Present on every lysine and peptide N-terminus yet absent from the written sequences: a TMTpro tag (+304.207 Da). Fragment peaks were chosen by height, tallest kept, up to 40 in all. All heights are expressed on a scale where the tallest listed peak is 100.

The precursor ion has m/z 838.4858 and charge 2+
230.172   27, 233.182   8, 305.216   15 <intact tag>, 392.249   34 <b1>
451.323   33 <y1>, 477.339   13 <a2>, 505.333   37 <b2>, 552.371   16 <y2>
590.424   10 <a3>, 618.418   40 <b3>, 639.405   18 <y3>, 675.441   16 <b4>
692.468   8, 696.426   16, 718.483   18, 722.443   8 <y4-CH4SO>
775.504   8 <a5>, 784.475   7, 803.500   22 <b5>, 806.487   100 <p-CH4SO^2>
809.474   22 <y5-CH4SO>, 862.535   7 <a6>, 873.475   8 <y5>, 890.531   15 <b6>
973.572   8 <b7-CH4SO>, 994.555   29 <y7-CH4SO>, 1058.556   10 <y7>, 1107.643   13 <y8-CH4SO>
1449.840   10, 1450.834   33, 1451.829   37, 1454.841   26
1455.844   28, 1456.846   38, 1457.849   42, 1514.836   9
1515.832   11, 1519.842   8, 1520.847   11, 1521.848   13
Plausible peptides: {"SLLGQSM[Oxidation]STK": 0.99}
Molecular formula: C59[13C]14H128N14[15N]4O23S
Monoisotopic mass: 1674.9472 Da
Mass error: +5.9 ppm
Matched intensity: 58%
Species: Mus musculus
Observed mass: 1674.957 Da
Order taken from the database: none

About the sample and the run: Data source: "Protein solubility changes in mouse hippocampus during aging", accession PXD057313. The sample was taken from Mus musculus. Hippocampal tissue fractions run on short gels, in-gel trypsin digestion, TMT18-plex labelling, pooled, basic pH RP fractionation, nano C18 90 min gradient LC-MS/MS on Orbitrap Exploris 480, data-dependent HCD. Conditions of this sample: run type: fraction series; material: hippocampus; fraction: 20. Peptides were produced with trypsin as the protease. Instrument and fragmentation method: Orbitrap Exploris 480, HCD.